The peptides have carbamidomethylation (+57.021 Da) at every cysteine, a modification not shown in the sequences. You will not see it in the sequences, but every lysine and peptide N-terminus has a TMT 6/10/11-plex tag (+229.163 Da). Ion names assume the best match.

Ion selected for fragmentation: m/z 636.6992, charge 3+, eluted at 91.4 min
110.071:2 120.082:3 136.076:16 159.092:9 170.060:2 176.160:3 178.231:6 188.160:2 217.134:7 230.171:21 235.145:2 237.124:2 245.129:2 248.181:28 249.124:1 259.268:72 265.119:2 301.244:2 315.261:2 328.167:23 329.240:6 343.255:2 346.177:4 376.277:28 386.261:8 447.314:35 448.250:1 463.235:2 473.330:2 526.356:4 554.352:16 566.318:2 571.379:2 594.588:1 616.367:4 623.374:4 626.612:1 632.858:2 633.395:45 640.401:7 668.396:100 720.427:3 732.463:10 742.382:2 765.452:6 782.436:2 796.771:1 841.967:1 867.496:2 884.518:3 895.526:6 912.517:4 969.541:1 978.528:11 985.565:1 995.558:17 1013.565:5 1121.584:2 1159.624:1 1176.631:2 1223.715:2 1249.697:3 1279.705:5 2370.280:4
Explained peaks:
m/z 120.082: immonium F
m/z 136.076: immonium Y
m/z 159.092: immonium W
m/z 217.134: int. PF-CO
m/z 230.171: intact tag
m/z 237.124: int. TY-CO
m/z 245.129: int. PF
m/z 249.124: int. FT
m/z 265.119: int. TY
m/z 301.244: a1
m/z 328.167: int. PFT-H2O
m/z 329.240: b1
m/z 346.177: int. PFT
m/z 376.277: y1
m/z 386.261: b2
m/z 447.314: y2
m/z 526.356: a4
m/z 554.352: b4
m/z 616.367: y3-NH3
m/z 633.395: y3
m/z 640.401: a5
m/z 668.396: b5
m/z 732.463: y4
m/z 765.452: b6
m/z 884.518: a7
m/z 895.526: y5
m/z 912.517: b7
m/z 985.565: a8
m/z 995.558: b8-H2O
m/z 1013.565: b8
m/z 1176.631: b9
Sequence: VGPANPFTYVWAK 0.99
Calculated mass: 1907.0711 Da; Precursor error: +2.4 ppm; Intensity explained: 69%; Bonds covered: 11 of 12; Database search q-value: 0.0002; Source protein: Uncharacterized protein YlbL (ylbL, O34470); Residues whose order the peaks leave open: P3-A4

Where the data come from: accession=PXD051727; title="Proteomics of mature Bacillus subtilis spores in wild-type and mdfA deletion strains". The sample was sourced from Bacillus subtilis PY79. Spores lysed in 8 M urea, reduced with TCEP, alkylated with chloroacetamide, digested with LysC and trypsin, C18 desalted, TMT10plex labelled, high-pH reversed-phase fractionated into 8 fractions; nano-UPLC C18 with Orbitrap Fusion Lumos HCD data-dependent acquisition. Recorded for this sample: strain: PY79; material: mature spores; extract: high pH reversed-phase peptide fraction; fraction: 8. Digest: trypsin.